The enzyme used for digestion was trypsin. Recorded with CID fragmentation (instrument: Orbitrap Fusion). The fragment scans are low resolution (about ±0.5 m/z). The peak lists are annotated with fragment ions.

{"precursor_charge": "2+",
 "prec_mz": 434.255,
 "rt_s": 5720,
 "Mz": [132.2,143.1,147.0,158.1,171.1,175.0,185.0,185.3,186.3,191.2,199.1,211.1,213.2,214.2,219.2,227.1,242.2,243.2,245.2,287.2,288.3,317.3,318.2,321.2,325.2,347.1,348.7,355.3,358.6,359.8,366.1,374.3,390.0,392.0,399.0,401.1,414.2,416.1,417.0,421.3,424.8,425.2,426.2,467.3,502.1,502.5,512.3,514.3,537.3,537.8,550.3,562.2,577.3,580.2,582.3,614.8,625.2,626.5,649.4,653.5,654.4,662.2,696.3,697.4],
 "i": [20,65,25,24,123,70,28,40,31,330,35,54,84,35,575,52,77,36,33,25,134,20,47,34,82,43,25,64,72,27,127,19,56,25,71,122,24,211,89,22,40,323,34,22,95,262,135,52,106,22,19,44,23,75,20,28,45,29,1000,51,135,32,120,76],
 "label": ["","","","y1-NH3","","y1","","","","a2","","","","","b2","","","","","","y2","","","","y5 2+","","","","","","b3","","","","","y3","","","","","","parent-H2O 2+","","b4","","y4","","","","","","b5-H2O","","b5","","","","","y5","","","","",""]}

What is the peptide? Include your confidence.
AFFTLLR (prob. 99%)

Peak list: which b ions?
b2, b3, b4 and b5.

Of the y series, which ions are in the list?
y1, y2, y3, y4 and y5.

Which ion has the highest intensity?
Peak at m/z 649.4, assigned y5: the last 5 residues (FTLLR), charge 1+.